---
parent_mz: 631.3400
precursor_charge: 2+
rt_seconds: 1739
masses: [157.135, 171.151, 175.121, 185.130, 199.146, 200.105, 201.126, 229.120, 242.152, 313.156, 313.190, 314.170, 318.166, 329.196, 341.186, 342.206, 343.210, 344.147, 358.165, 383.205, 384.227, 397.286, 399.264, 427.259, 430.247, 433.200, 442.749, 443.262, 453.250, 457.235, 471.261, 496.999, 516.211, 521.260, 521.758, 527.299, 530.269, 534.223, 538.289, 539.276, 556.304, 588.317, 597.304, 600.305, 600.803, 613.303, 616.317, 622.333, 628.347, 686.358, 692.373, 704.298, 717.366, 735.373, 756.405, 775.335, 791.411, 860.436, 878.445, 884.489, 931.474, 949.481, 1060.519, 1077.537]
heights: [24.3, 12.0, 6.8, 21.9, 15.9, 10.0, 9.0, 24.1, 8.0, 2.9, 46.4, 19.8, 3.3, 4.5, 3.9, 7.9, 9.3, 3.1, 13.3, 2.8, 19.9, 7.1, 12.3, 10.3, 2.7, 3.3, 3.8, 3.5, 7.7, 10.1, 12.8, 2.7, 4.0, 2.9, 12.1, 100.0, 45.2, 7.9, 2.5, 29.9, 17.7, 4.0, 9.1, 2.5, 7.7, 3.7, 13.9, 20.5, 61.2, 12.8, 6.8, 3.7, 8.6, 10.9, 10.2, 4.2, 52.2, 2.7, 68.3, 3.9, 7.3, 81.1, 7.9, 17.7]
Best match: (carb)-LRASYTPSPAR, very strong
Mods: carbamylation on the N-terminus
Explained intensity: 42%
Taxon: Homo sapiens
Neutral mass: 1260.665 Da
Order not shown by the fragments: L1-R2, P9-A10
Annotation: 175.121 is y1; 343.210 is y3; 430.247 is y4; 527.299 is y5; 622.333 is precursor-H2O^2; 628.347 is y6; 791.411 is y7; 860.436 is y8-H2O; 878.445 is y8; 931.474 is y9-H2O; 949.481 is y9

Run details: Species of origin: Homo sapiens. Ion dissociation was performed by HCD.